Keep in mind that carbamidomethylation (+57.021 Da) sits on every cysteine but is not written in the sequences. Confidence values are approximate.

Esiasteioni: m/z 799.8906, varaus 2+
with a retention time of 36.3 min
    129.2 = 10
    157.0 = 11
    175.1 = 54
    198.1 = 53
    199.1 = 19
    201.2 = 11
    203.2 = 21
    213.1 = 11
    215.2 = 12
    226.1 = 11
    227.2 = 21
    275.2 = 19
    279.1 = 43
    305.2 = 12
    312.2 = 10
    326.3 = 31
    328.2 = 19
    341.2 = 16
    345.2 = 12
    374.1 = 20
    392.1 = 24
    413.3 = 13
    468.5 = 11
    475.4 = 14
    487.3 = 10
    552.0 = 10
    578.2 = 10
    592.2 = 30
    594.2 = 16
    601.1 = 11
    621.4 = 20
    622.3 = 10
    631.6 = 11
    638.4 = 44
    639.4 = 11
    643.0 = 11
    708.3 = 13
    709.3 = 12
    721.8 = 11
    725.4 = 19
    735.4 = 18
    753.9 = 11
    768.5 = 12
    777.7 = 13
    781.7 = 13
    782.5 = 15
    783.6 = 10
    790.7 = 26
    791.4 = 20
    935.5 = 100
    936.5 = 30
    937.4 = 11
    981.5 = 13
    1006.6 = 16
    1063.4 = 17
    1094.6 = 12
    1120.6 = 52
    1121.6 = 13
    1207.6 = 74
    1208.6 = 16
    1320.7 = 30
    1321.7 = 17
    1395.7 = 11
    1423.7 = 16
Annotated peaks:
- y1 +R, 175.1
- y2 +H, 312.2
- y3 +T, 413.3
- y5 +PQ, 638.4
- y6 +S, 725.4
- y8 +PL, 935.5
- y8^2, 468.5
- y9 +A, 1006.6
- y10 +G, 1063.4
- y11 +G, 1120.6
- y12 +S, 1207.6
- y13 +L, 1320.7
- b2 +M[Oxidation]M, 279.1
- b3 +L, 392.1
- y6-NH3, 708.3
- b3-H2O, 374.1
- y5 isotope, 639.4
- y8 isotope, 936.5
- y11 isotope, 1121.6
- y12 isotope, 1208.6
- y13 isotope, 1321.7
Likeliest peptide: M[Oxidation]MLSGGAPLSPQTHR - weak, 50%; MM[Oxidation]LSGGAPLSPQTHR - weak, 50%
Localization is not certain.
Source protein: Long-chain-fatty-acid--CoA ligase 4 (ACSL4, O60488) | Position in protein: 438-452 | Species: Homo sapiens

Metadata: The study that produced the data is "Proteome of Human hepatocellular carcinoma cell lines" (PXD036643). The sample originates from Homo sapiens. Experimental condition: run type: fraction series; strain: HCCLM3; material: cultured cells; health: hepatocellular carcinoma; medium: DMEM with 10% fetal bovine serum; extract: whole-cell lysate tryptic peptides, high-pH reversed-phase fractionated; fraction: 6. The proteins were cleaved with trypsin. Acquired on Q Exactive HF with HCD. Fragment masses are of low resolution, good to about 0.5 m/z.